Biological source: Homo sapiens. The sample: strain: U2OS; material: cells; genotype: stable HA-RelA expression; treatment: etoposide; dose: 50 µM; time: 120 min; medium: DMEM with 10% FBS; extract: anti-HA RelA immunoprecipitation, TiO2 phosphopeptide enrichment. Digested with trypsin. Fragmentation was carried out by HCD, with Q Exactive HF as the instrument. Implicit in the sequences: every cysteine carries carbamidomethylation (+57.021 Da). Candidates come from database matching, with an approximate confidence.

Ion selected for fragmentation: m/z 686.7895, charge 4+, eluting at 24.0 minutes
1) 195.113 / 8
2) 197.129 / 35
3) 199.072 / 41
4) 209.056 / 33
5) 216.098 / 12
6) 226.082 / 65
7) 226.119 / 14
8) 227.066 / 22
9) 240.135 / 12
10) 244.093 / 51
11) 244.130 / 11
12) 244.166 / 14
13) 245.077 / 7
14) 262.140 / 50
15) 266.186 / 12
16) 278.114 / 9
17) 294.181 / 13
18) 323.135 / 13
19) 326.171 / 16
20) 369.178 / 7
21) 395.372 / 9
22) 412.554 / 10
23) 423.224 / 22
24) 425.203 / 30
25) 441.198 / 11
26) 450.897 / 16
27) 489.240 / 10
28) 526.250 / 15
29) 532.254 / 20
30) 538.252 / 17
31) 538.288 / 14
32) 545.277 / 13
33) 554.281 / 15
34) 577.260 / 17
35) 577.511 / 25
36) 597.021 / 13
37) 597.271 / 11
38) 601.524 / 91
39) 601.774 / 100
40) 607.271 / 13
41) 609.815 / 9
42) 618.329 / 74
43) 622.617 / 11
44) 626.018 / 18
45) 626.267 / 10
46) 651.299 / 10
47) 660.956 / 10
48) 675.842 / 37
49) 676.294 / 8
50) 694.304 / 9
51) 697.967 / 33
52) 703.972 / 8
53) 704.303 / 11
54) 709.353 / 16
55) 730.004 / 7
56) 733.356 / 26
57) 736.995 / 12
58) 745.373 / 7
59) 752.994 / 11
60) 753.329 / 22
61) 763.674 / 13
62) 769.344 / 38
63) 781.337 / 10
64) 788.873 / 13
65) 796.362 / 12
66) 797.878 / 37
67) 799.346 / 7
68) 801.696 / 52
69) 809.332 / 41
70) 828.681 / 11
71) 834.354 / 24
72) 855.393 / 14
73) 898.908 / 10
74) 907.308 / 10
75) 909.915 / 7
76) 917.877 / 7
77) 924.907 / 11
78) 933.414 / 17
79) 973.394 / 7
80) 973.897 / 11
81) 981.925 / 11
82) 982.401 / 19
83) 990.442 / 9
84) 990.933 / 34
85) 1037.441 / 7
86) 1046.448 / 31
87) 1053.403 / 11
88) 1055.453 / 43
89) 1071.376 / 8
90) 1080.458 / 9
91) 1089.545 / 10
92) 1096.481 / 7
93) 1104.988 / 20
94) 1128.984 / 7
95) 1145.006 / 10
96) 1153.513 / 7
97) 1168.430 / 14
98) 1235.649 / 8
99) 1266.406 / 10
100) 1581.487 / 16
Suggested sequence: ENPPVEDS[Phospho]SDEDDKRNQGNLYDK (high, 90%); else ENPPVEDSS[Phospho]DEDDKRNQGNLYDK (very low, 5%)
These differ only in where the modification sits.
Chemical formula: C108H167N32O50P
Calculated mass: 2743.1246 Da
Error: +1.5 ppm
Backbone bonds with an ion: 13 of 22
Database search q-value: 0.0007
Order not fixed by the main ion series: E1-N2, P3-D7, R15-Q17, G18-N19, D22-K23
Matched peaks for the leading candidate: 618.329 [y10++], 226.082 [b2-H2O], 244.093 [b2], 262.140 [y2], 1055.453 [y18-H3PO4++], 797.878 [y13++], 675.842 [y11++], 197.129 [int(PV)], 990.933 [y17-H3PO4++], 425.203 [y3], 733.356 [y12++], 834.354 [y21+++], 227.066 [b2-NH3], 423.224 [int(PPVE)], 1104.988 [y19-H3PO4++], 532.254 [y13+++], 982.401 [y16++], 626.018 [y21++++], 933.414 [y16-H3PO4++], 538.252 [int(PPVED)], 450.897 [y11+++], 709.353 [y6], 326.171 [int(PVE)], 554.281 [y9++], 538.288 [y4], 855.393 [y14++], 545.277 [y9-H2O++], 323.135 [b3-H2O], 294.181 [int(PPV)], 788.873 [y13-H2O++], 216.098 [a2], 441.198 [int(PVED)], 973.897 [y16-NH3++], 244.130 [y2-H2O], 1089.545 [y9-H2O], 626.267 [y21++++ M+1], 412.554 [y10+++], 781.337 [b7], 898.908 [y15++], 489.240 [y12+++], 609.815 [y10-NH3++], 1235.649 [y10], 195.113 [int(PP)], 245.077 [int(ED)], 1153.513 [y20-H3PO4++], 973.394 [y16-H2O++]